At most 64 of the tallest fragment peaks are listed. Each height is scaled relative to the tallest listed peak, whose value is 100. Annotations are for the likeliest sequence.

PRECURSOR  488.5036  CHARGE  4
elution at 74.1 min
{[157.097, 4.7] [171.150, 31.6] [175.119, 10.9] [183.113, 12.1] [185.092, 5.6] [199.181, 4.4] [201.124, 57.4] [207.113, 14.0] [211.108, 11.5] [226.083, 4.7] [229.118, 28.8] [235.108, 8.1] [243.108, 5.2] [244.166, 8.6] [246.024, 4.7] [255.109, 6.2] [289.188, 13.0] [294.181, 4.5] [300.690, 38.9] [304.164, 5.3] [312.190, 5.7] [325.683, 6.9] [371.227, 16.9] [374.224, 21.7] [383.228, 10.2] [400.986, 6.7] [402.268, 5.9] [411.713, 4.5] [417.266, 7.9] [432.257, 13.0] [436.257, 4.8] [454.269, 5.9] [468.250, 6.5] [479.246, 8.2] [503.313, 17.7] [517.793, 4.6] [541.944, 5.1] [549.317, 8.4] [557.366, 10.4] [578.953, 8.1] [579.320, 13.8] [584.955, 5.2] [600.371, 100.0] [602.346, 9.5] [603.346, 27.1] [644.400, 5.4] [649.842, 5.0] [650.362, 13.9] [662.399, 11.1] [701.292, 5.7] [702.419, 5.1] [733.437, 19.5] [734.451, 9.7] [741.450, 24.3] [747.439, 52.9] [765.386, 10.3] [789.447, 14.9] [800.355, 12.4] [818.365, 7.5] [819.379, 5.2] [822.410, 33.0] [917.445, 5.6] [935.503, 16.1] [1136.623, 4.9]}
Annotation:
m/z 171.150: a2
m/z 175.119: y1
m/z 304.164: y2
m/z 325.683: y5^2
m/z 371.227: internal TVLG
m/z 411.713: y7^2
m/z 432.257: y3
m/z 468.250: y8^2
m/z 479.246: y12^3
m/z 517.793: y9^2
m/z 541.944: y14^3
m/z 579.320: y4
m/z 584.955: y15^3
m/z 649.842: y11^2
m/z 650.362: y5
m/z 765.386: y6
m/z 822.410: y7
m/z 917.445: b8
m/z 935.503: y8
Possible peptides:
#1 VVETSHYTVLGDAFKER	0.99
Modified residues: none
Theoretical neutral mass: 1949.9847 Da
Mass error: +0.3 ppm
Matched intensity: 25%
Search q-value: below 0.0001
Source protein: Antiviral innate immune response receptor RIG-I (Rigi, Q6Q899)
Taxon: Mus musculus
Order not shown by the fragments: T4-S5, Y7-T8

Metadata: Organism of origin: Mus musculus. Digest: trypsin. Fragmentation was carried out by HCD, with Orbitrap Exploris 480 as the instrument.